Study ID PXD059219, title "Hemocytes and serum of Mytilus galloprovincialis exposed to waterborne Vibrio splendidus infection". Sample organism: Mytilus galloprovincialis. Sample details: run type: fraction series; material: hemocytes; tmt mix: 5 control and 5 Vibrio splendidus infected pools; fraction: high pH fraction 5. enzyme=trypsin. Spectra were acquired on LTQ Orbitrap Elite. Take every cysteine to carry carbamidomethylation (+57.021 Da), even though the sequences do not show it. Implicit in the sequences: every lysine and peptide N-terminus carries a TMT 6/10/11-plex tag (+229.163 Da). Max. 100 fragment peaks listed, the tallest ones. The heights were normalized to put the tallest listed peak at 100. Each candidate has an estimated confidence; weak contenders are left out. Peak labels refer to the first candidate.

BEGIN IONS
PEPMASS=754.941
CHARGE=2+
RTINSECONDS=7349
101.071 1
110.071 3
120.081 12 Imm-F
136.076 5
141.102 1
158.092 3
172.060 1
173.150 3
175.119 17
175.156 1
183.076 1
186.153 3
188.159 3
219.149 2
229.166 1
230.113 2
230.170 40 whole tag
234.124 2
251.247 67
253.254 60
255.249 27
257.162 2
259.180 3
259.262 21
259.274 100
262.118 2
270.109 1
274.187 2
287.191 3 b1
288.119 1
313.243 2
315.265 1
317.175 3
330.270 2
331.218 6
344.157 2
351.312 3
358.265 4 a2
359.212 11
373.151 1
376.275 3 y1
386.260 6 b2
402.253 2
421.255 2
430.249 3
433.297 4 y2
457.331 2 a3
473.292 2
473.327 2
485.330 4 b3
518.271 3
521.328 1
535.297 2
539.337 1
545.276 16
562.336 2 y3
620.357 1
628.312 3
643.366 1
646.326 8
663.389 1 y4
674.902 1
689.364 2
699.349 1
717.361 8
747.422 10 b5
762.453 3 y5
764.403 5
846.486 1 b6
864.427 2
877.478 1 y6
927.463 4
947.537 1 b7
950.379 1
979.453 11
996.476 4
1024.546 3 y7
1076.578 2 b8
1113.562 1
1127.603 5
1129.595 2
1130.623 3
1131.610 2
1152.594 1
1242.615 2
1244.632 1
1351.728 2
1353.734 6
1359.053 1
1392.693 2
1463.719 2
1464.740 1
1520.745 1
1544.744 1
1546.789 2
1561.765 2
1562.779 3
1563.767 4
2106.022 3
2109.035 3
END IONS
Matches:
1) GVVFDVTEGK: strong
Modifications: only the fixed ones
Monoisotopic mass: 1507.8652 Da
Explained intensity: 17%
Cleavages seen: 9 of 9
From protein: Cytochrome b5 heme-binding domain-containing protein (MGAL_10B090606, A0A8B6EGJ7)
Organism: Mytilus galloprovincialis
Precursor neutral mass: 1507.867 Da
Likely co-fragmented peptide: EADTAFDKYTQNFVR (3+), giving y1 175.119, y2 274.187, y3 421.255, b2 430.249, y4 535.297, b3 545.276, b4 646.326, b5 717.361, y6 764.403, b6 864.427, y7 927.463, b7 979.453